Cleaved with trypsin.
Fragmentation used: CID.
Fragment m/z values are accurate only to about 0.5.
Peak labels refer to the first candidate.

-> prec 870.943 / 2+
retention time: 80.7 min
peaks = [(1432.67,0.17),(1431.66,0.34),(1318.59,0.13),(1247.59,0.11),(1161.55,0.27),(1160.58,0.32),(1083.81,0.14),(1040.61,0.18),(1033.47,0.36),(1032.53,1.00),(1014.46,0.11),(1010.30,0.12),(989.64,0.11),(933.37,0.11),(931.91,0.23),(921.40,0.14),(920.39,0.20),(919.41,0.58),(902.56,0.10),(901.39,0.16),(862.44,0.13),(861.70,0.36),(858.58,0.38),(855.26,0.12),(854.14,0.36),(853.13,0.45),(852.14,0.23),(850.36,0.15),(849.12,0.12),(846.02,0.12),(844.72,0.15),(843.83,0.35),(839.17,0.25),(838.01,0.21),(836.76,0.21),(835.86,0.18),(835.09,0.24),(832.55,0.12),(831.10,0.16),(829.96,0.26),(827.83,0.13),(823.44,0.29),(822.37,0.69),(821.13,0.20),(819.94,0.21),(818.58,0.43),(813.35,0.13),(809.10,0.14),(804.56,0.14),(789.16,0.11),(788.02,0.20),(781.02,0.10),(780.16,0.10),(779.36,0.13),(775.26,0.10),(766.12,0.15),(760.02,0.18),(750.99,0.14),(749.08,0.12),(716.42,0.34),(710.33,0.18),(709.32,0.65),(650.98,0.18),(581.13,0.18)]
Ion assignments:
* 581.13 = y6+
* 709.32 = y8+ +GA
* 822.37 = y9+ +I
* 919.41 = b9+
* 1032.53 = b10+ +I
* 1160.58 = b12+ +GA
* 1247.59 = b13+ +S
* 1318.59 = b14+ +A
* 1431.66 = b15+ +I
* 901.39 = b9-H2O+
* 1014.46 = b10-H2O+
* 861.70 = p-H2O++
* 710.33 = y8+ isotope
* 823.44 = y9+ isotope
* 902.56 = b9-H2O+ isotope
* 920.39 = b9+ isotope
* 1033.47 = b10+ isotope
* 1161.55 = b12+ isotope
* 1432.67 = b15+ isotope
Proposed sequence: LGAGEYQTVIGASAISGF
Conf.: high
Modified residues: none | Elemental formula: C78H121N19O26 | Backbone bonds with an ion: 6 of 17 | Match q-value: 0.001 | Observed mass: 1739.871 Da | Specificity: one end was not made by the enzyme